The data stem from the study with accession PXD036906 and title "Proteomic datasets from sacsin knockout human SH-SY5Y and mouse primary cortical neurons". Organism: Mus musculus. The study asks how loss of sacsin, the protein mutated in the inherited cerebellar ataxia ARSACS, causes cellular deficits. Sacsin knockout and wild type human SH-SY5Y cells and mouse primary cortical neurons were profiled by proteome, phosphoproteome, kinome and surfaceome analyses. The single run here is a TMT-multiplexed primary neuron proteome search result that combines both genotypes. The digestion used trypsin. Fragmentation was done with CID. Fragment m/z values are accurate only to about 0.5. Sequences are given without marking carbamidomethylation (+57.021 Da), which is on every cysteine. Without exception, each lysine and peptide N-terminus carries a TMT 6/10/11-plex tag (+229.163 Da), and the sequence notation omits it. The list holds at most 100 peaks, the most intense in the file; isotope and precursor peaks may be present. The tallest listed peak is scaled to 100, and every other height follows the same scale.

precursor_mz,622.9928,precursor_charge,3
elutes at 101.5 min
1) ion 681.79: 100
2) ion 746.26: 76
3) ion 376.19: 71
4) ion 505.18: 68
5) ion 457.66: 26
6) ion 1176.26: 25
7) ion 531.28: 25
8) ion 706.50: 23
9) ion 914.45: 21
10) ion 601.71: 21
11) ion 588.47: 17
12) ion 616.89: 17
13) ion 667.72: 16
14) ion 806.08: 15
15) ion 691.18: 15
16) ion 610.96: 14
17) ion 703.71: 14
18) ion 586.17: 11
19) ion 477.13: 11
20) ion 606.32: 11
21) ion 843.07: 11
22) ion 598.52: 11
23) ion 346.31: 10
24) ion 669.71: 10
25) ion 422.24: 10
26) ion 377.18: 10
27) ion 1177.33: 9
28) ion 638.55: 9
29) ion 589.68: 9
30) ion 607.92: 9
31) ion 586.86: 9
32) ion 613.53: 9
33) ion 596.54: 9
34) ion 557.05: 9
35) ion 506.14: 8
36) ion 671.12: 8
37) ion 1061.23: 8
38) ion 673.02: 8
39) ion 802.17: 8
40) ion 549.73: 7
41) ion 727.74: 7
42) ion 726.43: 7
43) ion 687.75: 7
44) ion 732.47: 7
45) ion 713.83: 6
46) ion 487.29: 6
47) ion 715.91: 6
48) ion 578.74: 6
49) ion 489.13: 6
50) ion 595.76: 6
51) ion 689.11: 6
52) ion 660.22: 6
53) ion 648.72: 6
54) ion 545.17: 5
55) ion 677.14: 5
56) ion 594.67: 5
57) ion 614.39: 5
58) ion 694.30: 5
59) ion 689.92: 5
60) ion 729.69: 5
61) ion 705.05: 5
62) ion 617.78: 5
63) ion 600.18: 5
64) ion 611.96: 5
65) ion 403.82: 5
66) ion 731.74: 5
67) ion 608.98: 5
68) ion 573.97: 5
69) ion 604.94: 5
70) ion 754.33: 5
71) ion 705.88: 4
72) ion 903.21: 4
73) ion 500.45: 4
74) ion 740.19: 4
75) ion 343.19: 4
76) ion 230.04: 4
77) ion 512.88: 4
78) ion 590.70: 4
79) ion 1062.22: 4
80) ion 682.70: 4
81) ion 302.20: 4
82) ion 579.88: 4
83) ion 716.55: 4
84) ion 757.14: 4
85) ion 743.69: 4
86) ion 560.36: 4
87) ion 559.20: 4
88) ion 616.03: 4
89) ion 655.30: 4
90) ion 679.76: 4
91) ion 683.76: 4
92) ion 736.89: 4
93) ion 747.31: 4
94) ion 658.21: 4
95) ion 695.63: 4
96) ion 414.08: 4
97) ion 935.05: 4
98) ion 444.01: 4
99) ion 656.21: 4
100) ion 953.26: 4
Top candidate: GIAENEAFDWEK, confident, 99%
Modifications: only the fixed ones; Theoretical neutral mass: 1865.9565 Da; Bond coverage: 7 of 11; Protein: Tau-tubulin kinase 1 (Ttbk1, Q6PCN3); Location: 301-312; Organism: Mus musculus; Observed mass: 1865.957 Da; Order not fixed by the main ion series: G1-E4, N5-E6
Peak annotations:
376.19: y1 +K
505.18: y2 +E
691.18: y3 +W
346.31: y3++
806.08: y4 +D
953.26: y5 +F
477.13: y5++
600.18: b4
843.07: b6 +NE
422.24: b6++
914.45: b7 +A
457.66: b7++
1061.23: b8 +F
531.28: b8++
1176.26: b9 +D
588.47: b9++
681.79: b10++ +W
746.26: b11++ +E
616.89: precursor-H2O+++
377.18: y1 isotope
506.14: y2 isotope
1062.22: b8 isotope
1177.33: b9 isotope